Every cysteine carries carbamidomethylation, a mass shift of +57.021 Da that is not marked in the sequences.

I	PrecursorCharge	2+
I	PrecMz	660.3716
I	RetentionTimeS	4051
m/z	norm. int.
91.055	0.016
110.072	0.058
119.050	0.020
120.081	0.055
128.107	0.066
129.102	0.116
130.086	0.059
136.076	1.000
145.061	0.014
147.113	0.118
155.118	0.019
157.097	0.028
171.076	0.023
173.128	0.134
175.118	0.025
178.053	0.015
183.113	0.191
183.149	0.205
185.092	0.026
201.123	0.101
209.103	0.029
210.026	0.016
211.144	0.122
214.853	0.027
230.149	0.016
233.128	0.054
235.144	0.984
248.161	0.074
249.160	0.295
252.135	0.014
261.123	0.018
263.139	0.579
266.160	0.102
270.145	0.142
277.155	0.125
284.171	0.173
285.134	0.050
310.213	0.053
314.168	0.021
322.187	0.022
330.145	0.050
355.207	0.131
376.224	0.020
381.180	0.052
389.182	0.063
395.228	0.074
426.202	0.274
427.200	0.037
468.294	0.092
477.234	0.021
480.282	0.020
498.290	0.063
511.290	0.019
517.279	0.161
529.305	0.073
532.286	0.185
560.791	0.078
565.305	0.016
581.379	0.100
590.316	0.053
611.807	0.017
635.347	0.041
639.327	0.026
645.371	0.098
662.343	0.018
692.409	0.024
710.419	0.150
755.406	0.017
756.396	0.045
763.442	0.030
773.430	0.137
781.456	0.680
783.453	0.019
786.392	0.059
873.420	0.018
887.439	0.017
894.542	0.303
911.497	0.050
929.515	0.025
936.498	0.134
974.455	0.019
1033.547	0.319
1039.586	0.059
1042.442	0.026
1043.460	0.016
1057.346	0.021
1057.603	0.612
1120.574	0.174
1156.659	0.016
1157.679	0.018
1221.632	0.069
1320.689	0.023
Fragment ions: 147.113 (y1 +K); 284.171 (y2 +H); 355.207 (y3 +A); 468.294 (y4 +L); 581.379 (y5 +L); 710.419 (y6 +E); 781.456 (y7 +A); 894.542 (y8 +I); 1057.603 (y9 +Y); 529.305 (y9++); 263.139 (b2 +YV); 426.202 (b3 +Y); 129.102 (y1-H2O); 130.086 (y1-NH3); 266.160 (y2-H2O); 692.409 (y6-H2O); 763.442 (y7-H2O); 1039.586 (y9-H2O); 235.144 (a2); 209.103 (AH internal); 249.160 (YI-CO internal); 277.155 (YI internal); 314.168 (IAE internal); 322.187 (LAH internal); 376.224 (VYI internal); 477.234 (YIAE internal); 110.072 (imm H); 136.076 (imm Y)
Call: YVYIAELLAHK
Posterior probability: 0.99
Modified residues: none | Intensity explained: 62% | Cleavages seen: 9 of 10 | Species: Homo sapiens | Neutral mass: 1318.729 Da | Stretches of unproven order: Y1-V2

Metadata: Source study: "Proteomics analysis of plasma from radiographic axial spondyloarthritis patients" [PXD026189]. Taxon: Homo sapiens. The sample: material: depleted plasma; treatment: adalimumab; clinical group: axial spondyloarthritis, non-responder. The digesting enzyme was trypsin. The instrument used was Q Exactive HF.